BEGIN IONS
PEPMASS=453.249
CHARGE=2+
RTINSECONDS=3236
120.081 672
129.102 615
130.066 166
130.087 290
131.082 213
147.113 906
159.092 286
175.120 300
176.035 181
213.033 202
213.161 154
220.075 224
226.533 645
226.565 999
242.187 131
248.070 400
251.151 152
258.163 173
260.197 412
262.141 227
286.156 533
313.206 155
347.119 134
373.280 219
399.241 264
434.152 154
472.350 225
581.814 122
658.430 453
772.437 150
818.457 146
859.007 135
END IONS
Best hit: SC[Carbamidomethyl]WVIIK
Confidence: high, 99%
Other candidates: none
Elemental formula: C42H68N10O10S
Theoretical neutral mass: 904.4841 Da
Bond coverage: 6 of 6
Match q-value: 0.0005
Protein match: Uncharacterized protein (DAEQUDRAFT_659124, A0A165UDH0)
Residues: 14-20
Observed mass: 904.483 Da
Fragment ions:
129.102  y1-H2O
130.087  y1-NH3
147.113  y1
159.092  W immonium
220.075  a2
242.187  y2-H2O
248.070  b2
260.197  y2
373.280  y3
399.241  internal WVI
434.152  b3
472.350  y4
658.430  y5
818.457  y6

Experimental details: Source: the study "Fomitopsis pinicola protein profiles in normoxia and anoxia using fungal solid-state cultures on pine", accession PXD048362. Organism of origin: Fomitopsis pinicola. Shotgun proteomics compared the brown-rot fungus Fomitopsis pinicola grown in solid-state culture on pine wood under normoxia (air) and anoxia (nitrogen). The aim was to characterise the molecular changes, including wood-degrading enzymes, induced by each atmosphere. Protease for the digest: trypsin. The measurements were made on Orbitrap Exploris 480.